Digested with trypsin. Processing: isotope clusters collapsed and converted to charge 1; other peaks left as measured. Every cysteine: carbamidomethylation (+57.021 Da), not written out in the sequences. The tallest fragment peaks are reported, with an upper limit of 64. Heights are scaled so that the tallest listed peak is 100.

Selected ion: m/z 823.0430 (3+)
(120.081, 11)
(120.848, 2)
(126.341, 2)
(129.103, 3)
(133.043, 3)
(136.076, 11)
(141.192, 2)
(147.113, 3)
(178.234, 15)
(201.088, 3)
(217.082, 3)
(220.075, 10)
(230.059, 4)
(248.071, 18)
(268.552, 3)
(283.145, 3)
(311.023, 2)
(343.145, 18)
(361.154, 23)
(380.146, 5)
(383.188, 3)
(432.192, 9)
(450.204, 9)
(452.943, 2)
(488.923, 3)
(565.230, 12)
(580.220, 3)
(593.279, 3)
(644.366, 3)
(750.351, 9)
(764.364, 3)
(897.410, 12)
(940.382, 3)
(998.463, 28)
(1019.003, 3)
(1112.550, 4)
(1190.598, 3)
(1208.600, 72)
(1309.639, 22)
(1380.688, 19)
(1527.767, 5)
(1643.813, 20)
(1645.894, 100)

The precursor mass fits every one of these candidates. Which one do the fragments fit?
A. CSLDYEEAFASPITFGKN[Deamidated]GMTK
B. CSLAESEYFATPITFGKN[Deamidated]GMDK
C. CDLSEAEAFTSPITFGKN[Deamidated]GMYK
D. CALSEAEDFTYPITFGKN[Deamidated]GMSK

The answer is B. Matched b and y fragment ions: 3 for A, 14 for B, 1 for C and 2 for D.

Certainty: near certain
Explained peaks: [(147.113, "y1"), (450.204, "y4"), (565.230, "y5"), (750.351, "y7"), (897.410, "y8"), (998.463, "y9"), (1208.600, "y11"), (1309.639, "y12"), (1380.688, "y13"), (1527.767, "y14"), (248.071, "b2"), (361.154, "b3"), (432.192, "b4"), (940.382, "b8"), (129.103, "y1-H2O"), (1190.598, "y11-H2O"), (230.059, "b2-H2O"), (343.145, "b3-H2O"), (133.043, "a1"), (220.075, "a2"), (201.088, "int. AE"), (217.082, "int. ES"), (380.146, "int. SEY"), (120.081, "imm F"), (136.076, "imm Y")]